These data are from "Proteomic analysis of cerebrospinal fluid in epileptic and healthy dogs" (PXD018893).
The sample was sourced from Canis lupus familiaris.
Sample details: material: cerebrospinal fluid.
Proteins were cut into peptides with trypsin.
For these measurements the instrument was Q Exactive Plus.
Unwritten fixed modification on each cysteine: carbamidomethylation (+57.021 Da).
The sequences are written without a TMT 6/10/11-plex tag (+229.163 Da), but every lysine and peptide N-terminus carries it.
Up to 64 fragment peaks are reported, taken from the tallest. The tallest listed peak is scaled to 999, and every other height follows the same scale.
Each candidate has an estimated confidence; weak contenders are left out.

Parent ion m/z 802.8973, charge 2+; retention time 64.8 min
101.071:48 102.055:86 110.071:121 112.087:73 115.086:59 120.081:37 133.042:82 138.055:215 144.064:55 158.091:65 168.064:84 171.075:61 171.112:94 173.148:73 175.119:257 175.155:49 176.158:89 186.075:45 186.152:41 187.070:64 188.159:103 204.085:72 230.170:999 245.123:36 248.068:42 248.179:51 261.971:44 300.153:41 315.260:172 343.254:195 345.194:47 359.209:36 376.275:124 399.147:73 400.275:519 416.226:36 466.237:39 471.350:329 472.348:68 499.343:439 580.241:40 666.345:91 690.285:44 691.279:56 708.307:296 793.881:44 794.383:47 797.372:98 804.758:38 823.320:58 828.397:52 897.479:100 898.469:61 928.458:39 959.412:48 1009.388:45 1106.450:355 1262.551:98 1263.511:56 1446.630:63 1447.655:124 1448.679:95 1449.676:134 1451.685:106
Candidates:
#1 LGVPGEDQGCTSR (confident)
Modified residues: only the fixed ones | Formula: C62[13C]4H110N19[15N]O24S | Calculated monoisotopic mass: 1603.7827 Da | Explained intensity: 63% | Bond coverage: 8 of 12 | Source protein: Angiotensinogen (AGT, A0A8C0NFU3) | Precursor neutral mass: 1603.780 Da | Stretches of unproven order: G5-E6, G9-S12
Fragment annotation:
175.119: y1
580.241: y5
708.307: y6
823.320: y7
1009.388: y9
1106.450: y10
1262.551: y12
343.254: b1
400.275: b2
499.343: b3
897.479: b7
158.091: y1-NH3
245.123: y2-NH3
345.194: y3-H2O
691.279: y6-NH3
315.260: a1
471.350: a3
793.881: p-H2O++
794.383: p-NH3++
187.070: int GE
399.147: int PGED
101.071: Q immonium
102.055: E immonium
112.087: R-NH3 immonium
133.042: C(cam) immonium
230.170: cleaved tag